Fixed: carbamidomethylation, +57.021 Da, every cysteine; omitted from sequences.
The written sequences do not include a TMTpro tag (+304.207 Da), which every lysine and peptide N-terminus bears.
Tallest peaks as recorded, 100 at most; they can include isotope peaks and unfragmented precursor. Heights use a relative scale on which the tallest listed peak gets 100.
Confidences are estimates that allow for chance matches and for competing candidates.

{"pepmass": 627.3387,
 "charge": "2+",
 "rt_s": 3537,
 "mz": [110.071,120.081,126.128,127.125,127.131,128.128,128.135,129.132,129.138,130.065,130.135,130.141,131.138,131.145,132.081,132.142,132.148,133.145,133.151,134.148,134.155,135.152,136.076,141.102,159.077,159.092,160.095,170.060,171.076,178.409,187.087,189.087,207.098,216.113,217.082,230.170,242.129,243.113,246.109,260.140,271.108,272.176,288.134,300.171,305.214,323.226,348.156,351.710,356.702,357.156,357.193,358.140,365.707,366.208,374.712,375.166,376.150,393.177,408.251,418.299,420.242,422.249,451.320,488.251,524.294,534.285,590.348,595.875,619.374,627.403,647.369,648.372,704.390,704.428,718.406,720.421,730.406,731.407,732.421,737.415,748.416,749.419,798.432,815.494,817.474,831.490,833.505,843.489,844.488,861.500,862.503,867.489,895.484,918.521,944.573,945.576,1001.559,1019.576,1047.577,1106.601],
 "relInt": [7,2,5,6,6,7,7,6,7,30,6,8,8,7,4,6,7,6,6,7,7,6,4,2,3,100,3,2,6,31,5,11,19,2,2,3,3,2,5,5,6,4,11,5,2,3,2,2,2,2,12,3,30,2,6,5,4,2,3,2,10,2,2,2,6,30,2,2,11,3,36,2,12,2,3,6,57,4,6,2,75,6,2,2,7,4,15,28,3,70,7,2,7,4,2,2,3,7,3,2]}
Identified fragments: 207.098 y2+; 393.177 y3+; 420.242 b1+; 534.285 b2+; 647.369 b3+; 748.416 b4+; 861.500 b5+; 1047.577 b6+; 189.087 y2-H2O+; 375.166 y3-H2O+; 488.251 y4-H2O+; 730.406 b4-H2O+; 843.489 b5-H2O+; 619.374 a3+; 720.421 a4+; 833.505 a5+; 260.140 int. WT-CO; 272.176 int. LW-CO; 288.134 int. WT; 300.171 int. LW; 159.092 W immonium; 305.214 tag ion; 126.128 tag reporter; 127.125 tag reporter; 127.131 tag reporter; 128.128 tag reporter; 128.135 tag reporter; 129.132 tag reporter; 129.138 tag reporter; 130.135 tag reporter; 130.141 tag reporter; 131.138 tag reporter; 131.145 tag reporter; 132.142 tag reporter; 132.148 tag reporter; 133.145 tag reporter; 133.151 tag reporter; 134.148 tag reporter; 134.155 tag reporter; 135.152 tag reporter; 160.095 W immonium 13C; 648.372 b3+ 13C; 731.407 b4-H2O+ 13C; 749.419 b4+ 13C; 844.488 b5-H2O+ 13C; 862.503 b5+ 13C
Matches:
1. DNLTLWTS 99%
PTMs: only the fixed ones; Formula: C50[13C]7H89N11[15N]2O18; Theoretical neutral mass: 1252.6624 Da; Share of listed intensity explained: 70%; Cleavages seen: 6 of 7; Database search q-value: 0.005; Observed mass: 1252.663 Da

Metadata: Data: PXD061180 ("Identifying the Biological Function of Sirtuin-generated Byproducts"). The sample under study is from Homo sapiens. HCT116 NP-40 lysates treated 30 min with 1 mM metabolite or water, heated 48-58 °C, soluble fraction pooled, SP3 trypsin/LysC digestion, TMTpro labelling, basic RP fractionation (12 fractions), nanoLC-MS/MS on Orbitrap Fusion Lumos, HCD MS2. The protease here was trypsin. Note that the data were acquired on Orbitrap Fusion Lumos with HCD fragmentation.